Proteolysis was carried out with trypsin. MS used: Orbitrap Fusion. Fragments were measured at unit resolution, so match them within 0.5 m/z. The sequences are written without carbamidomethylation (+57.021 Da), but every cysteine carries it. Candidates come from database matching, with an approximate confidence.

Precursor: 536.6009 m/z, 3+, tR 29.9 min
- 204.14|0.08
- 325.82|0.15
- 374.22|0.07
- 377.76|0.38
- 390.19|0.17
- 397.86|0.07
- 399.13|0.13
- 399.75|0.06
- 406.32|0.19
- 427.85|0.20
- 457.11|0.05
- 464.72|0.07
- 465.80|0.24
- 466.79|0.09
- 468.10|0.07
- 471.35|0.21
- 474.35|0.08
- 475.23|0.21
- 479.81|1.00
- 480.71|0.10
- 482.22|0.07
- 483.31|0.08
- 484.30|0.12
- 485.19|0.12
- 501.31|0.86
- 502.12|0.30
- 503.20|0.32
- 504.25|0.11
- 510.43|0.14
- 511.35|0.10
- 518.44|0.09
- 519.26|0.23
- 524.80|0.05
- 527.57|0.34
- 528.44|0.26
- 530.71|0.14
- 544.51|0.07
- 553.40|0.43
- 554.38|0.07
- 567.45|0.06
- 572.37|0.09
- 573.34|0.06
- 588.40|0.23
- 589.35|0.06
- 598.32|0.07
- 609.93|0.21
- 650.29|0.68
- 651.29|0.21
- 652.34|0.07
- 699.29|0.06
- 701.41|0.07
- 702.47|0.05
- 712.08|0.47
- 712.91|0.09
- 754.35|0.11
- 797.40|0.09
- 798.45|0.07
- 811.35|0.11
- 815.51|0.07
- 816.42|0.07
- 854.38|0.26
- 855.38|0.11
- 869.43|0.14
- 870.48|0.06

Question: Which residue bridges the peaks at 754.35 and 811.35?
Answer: gap=57.00; residue=glycine (G); residue mass=57.02

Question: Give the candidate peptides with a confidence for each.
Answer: LHPDYQGFFINEK
P(correct): 0.99
Close rivals: none

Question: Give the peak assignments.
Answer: {"390.19": "y3", "503.20": "y4", "650.29": "y5", "325.82": "y5^2", "797.40": "y6", "399.13": "y6^2", "854.38": "y7", "427.85": "y7^2", "754.35": "b6", "377.76": "b6^2", "811.35": "b7", "406.32": "b7^2", "479.81": "b8^2", "553.40": "b9^2", "609.93": "b10^2", "485.19": "y4-H2O", "530.71": "precursor-H2O^3", "504.25": "y4 13C", "651.29": "y5 13C", "855.38": "y7 13C"}